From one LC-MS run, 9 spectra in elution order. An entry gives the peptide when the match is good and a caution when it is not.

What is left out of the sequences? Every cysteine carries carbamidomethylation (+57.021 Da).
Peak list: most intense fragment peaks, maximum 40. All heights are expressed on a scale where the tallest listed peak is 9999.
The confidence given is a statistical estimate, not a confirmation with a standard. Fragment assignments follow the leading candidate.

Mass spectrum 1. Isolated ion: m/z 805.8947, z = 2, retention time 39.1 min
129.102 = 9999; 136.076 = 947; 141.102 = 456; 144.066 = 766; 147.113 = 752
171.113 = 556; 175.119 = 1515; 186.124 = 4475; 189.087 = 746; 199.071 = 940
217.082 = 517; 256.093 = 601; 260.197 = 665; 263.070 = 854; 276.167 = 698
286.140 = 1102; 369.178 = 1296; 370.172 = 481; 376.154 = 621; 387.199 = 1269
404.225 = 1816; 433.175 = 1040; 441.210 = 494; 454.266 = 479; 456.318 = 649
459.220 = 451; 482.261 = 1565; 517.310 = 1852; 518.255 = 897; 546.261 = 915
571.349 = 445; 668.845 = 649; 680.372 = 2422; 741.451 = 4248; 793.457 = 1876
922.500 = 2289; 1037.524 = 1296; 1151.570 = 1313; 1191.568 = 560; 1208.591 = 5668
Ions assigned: immonium Y at 136.076 | y1 at 175.119 | internal GK at 186.124 | a2 at 189.087 | b2-H2O at 199.071 | b2 at 217.082 | b3-H2O at 256.093 | y2 at 276.167 | y3-NH3 at 387.199 | y3 at 404.225 | b5-H2O at 441.210 | b5 at 459.220 | y4 at 517.310 | y11²⁺ at 668.845 | y5 at 680.372 | y6 at 793.457 | y7 at 922.500 | y8 at 1037.524 | y9 at 1151.570 | y10-NH3 at 1191.568 | y10 at 1208.591
Top hit: DTGKGNDELYIQTR at M+1 (0.99)
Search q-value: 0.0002
Neutral mass: 1609.775 Da (M+1 peak)

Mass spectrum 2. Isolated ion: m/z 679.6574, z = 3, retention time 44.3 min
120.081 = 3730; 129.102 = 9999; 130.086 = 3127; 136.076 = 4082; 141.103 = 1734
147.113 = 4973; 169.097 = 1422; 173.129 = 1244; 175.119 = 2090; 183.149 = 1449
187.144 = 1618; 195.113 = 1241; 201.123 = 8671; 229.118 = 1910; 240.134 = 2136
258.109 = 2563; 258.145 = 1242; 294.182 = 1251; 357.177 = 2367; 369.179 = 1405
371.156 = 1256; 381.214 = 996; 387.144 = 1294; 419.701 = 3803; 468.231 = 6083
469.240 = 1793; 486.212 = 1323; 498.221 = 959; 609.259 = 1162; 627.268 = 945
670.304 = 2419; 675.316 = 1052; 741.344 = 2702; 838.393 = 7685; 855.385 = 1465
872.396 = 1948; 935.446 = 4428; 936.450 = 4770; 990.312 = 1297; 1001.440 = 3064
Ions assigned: immonium F at 120.081 | y1-H2O at 129.102 | y1-NH3 at 130.086 | internal PA-CO at 141.103 | y1 at 147.113 | internal PA at 169.097 | internal PP at 195.113 | a2 at 201.123 | b2 at 229.118 | internal EK-H2O at 240.134 | internal QE at 258.109 | internal EK at 258.145 | y2 at 294.182 | b3 at 357.177 | internal PASD at 371.156 | y3 at 381.214 | y8²⁺ at 419.701 | y9²⁺ at 468.231 | y6 at 670.304 | y7 at 741.344 | y8 at 838.393 | b7 at 872.396 | y9 at 935.446 | y9 M+1 at 936.450 | b8 at 1001.440
Top hit: DIQEEKEEVPPASDSSFK at M+2 (0.99)
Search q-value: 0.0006
Neutral mass: 2035.950 Da (M+2 peak)

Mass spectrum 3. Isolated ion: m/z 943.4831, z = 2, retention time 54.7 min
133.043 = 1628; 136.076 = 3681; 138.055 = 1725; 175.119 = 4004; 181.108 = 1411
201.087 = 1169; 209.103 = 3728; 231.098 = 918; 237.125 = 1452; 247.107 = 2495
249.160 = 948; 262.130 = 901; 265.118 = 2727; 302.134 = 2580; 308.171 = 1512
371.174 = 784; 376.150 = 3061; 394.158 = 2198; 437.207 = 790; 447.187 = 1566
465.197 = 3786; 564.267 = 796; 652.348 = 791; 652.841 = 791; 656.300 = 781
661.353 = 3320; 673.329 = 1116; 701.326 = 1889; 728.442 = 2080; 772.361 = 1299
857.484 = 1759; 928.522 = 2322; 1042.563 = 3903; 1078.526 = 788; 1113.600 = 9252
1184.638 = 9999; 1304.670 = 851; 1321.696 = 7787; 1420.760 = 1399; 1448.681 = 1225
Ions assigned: immonium Y at 136.076 | y1 at 175.119 | internal HA-CO at 181.108 | internal EA at 201.087 | internal HA at 209.103 | internal TE at 231.098 | a2 at 237.125 | b2-H2O at 247.107 | b2 at 265.118 | internal TEA at 302.134 | internal AVH at 308.171 | b3-H2O at 376.150 | b3 at 394.158 | b4-H2O at 447.187 | b4 at 465.197 | b5 at 564.267 | y13-H2O²⁺ at 652.348 | y13-NH3²⁺ at 652.841 | y13²⁺ at 661.353 | a6 at 673.329 | b6 at 701.326 | y7 at 728.442 | b7 at 772.361 | y8 at 857.484 | y9 at 928.522 | y10 at 1042.563 | y11 at 1113.600 | y12 at 1184.638 | y13-NH3 at 1304.670 | y13 at 1321.696 | y14 at 1420.760
Top hit: YTEAVHAANAENAAALLR at M+1 (0.99)
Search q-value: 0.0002
Neutral mass: 1884.952 Da (M+1 peak)

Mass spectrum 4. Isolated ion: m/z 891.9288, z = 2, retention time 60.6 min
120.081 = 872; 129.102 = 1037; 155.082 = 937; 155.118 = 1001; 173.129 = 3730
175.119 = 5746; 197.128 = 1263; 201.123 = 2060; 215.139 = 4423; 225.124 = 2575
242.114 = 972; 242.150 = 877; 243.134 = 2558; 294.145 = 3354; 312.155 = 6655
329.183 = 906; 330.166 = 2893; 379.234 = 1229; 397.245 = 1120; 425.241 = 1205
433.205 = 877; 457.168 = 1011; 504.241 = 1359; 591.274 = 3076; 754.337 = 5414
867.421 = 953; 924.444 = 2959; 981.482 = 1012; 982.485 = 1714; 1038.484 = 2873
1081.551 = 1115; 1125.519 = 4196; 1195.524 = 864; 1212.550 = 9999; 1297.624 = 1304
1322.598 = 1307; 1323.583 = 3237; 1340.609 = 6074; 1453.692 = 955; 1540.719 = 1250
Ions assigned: internal LS-CO at 173.129 | y1 at 175.119 | internal LS at 201.123 | a2 at 215.139 | b2-H2O at 225.124 | internal IQ at 242.150 | b2 at 243.134 | b3-H2O at 312.155 | internal SIQ at 329.183 | b3 at 330.166 | b4-H2O at 425.241 | y3 at 433.205 | y4 at 504.241 | y5 at 591.274 | y6 at 754.337 | y7 at 867.421 | y8 at 924.444 | y9 at 1038.484 | y10 at 1125.519 | y11-NH3 at 1195.524 | y11 at 1212.550 | y12-H2O at 1322.598 | y12-NH3 at 1323.583 | y12 at 1340.609 | y13 at 1453.692 | y14 at 1540.719
Top hit: ELSIQSSNGIYSAE[+14.0157]DR (0.80) or ELSIQSSNGIYSAED[+14.0157]R (0.10)
The site of the modification is ambiguous.
Neutral mass: 1781.843 Da

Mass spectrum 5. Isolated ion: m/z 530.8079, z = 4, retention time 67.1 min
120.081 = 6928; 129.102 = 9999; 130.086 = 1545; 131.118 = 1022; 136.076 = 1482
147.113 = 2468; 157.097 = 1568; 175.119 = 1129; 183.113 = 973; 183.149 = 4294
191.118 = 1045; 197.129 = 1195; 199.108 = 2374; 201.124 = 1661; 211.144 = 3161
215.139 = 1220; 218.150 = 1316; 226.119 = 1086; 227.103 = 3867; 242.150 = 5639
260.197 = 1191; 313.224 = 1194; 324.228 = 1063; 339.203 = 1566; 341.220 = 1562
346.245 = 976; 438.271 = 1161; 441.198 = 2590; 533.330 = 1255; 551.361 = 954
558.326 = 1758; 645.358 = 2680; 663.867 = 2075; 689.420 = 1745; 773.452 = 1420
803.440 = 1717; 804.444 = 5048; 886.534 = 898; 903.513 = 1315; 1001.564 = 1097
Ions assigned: y1-H2O at 129.102 | y1-NH3 at 130.086 | y1 at 147.113 | y2-NH3 at 201.124 | y2 at 218.150 | b3 at 242.150 | a4 at 313.224 | internal PII at 324.228 | b4 at 341.220 | y3 at 346.245 | b5 at 438.271 | internal PEVD at 441.198 | b6 at 551.361 | y5 at 558.326 | y6 at 645.358 | y12²⁺ at 663.867 | y7 at 773.452 | y8 at 886.534 | y9 at 1001.564
Top hit: AGLVPIIEPEVDIKSPDKAK at M+1 (0.99)
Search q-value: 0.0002
Neutral mass: 2119.202 Da (M+1 peak)

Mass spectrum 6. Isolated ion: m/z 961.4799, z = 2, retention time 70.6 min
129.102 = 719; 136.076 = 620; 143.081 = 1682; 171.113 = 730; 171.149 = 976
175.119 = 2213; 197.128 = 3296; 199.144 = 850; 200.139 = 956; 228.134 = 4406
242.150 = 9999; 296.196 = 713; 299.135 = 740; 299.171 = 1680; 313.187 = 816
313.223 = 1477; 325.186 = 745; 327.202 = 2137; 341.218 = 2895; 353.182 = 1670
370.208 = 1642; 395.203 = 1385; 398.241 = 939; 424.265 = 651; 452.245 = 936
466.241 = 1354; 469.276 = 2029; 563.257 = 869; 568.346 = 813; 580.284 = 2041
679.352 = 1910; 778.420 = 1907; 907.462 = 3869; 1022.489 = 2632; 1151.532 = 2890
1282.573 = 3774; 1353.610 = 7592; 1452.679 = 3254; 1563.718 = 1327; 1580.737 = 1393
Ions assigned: immonium Y at 136.076 | b2 at 143.081 | internal AV at 171.113 | internal VV-CO at 171.149 | y1 at 175.119 | internal VV at 199.144 | internal VQ-CO at 200.139 | internal VQ at 228.134 | b3 at 242.150 | internal QVA at 299.171 | internal VVN at 313.187 | a4 at 313.223 | internal VVQ at 327.202 | b4 at 341.218 | y3 at 395.203 | internal AVVQ at 398.241 | b5-NH3 at 452.245 | y4 at 466.241 | b5 at 469.276 | y5-NH3 at 563.257 | b6 at 568.346 | y5 at 580.284 | y6 at 679.352 | y7 at 778.420 | y8 at 907.462 | y9 at 1022.489 | y10 at 1151.532 | y11 at 1282.573 | y12 at 1353.610 | y13 at 1452.679 | y14-NH3 at 1563.718 | y14 at 1580.737
Top hit: AAVVQVAMEDEVVNAGYR at M+1 (0.99)
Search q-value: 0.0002
Neutral mass: 1920.945 Da (M+1 peak)

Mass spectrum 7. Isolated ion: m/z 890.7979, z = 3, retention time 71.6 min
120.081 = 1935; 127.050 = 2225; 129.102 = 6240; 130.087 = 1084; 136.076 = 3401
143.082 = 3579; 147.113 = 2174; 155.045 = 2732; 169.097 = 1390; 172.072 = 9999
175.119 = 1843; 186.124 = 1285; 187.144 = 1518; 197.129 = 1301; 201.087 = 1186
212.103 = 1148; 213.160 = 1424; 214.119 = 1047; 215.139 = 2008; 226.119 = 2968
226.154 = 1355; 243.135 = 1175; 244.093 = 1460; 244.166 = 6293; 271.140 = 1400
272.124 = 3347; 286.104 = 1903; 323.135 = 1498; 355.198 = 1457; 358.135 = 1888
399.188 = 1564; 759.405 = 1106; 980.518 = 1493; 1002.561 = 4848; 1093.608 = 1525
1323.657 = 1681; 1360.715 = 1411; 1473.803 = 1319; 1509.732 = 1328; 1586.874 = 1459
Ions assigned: y1-H2O at 129.102 | y1-NH3 at 130.087 | immonium Y at 136.076 | y1 at 147.113 | b2-NH3 at 155.045 | b2 at 172.072 | internal NV-CO at 186.124 | internal LT-CO at 187.144 | internal LT-H2O at 197.129 | internal IV at 213.160 | internal NV at 214.119 | internal LT at 215.139 | internal QP at 226.119 | y2-H2O at 226.154 | internal EN at 244.093 | y2 at 244.166 | b3 at 271.140 | y3-NH3 at 355.198 | internal ENN at 358.135 | y9 at 1002.561 | y12 at 1360.715 | y13 at 1473.803 | y14 at 1586.874
Top hit: GNVN[+0.9840]ENNQIVLLDDKPLTGVYQPK at M+1 (0.30) or GNVNENN[+0.9840]QIVLLDDKPLTGVYQPK at M+1 (0.25) or GNVNEN[+0.9840]NQIVLLDDKPLTGVYQPK at M+1 (0.25) or GNVNENNQ[+0.9840]IVLLDDKPLTGVYQPK at M+1 (0.05)
Neutral mass: 2669.372 Da (M+1 peak)

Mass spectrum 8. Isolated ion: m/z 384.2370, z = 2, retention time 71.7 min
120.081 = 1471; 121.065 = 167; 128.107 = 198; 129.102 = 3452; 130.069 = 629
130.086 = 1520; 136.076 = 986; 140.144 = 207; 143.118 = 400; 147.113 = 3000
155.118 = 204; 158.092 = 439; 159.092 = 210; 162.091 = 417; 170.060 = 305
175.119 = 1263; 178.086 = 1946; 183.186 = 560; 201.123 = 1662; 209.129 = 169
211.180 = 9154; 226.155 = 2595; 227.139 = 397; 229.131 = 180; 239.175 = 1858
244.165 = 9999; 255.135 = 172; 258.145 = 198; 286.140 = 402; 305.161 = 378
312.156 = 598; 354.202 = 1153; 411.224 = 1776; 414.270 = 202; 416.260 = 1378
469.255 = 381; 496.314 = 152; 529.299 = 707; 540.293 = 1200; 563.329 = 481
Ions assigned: y1-H2O at 129.102 | y1-NH3 at 130.086 | y1 at 147.113 | a2 at 211.180 | y2-H2O at 226.155 | y2-NH3 at 227.139 | b2 at 239.175 | y2 at 244.165 | internal IDG at 286.140 | b3 at 354.202 | b4 at 411.224 | y4 at 414.270 | y5 at 529.299
Top hit: [+26.0157]-VIDGIPK (0.90)
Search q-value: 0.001
Neutral mass: 766.459 Da

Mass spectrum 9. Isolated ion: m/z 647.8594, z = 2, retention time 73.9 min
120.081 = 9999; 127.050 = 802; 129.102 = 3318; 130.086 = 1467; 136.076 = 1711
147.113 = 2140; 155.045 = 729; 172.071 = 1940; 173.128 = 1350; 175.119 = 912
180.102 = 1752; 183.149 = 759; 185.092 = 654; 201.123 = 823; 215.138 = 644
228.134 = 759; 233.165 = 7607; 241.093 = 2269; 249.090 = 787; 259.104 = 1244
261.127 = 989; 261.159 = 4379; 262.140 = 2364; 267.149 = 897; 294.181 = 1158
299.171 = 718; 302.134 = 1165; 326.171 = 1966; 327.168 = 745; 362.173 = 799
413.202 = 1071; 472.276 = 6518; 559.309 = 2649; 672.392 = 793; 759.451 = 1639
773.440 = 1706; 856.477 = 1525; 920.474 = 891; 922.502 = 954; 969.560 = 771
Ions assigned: immonium F at 120.081 | y1-H2O at 129.102 | y1-NH3 at 130.086 | y1 at 147.113 | internal LS-CO at 173.128 | internal SP at 185.092 | internal LS at 201.123 | internal TL at 215.138 | a2 at 233.165 | internal M[+15.9949]T at 249.090 | internal IM[+15.9949] at 261.127 | b2 at 261.159 | y2 at 262.140 | internal PLD at 326.171 | internal IM[+15.9949]T at 362.173 | internal SPLD at 413.202 | y4 at 472.276 | y5 at 559.309 | y6 at 672.392 | y7 at 773.440 | y8-CH4SO at 856.477 | y8 at 920.474 | y9-CH4SO at 969.560
Top hit: IFIM[+15.9949]TLSPLDK at M+1 (0.99)
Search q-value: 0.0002
Neutral mass: 1293.704 Da (M+1 peak)

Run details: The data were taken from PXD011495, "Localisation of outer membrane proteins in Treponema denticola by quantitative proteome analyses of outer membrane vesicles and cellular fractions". The material is from Treponema denticola ATCC 35405. The sample: strain: ATCC 35405. Enzymatic digestion was performed using trypsin. Instrument of acquisition: Q Exactive.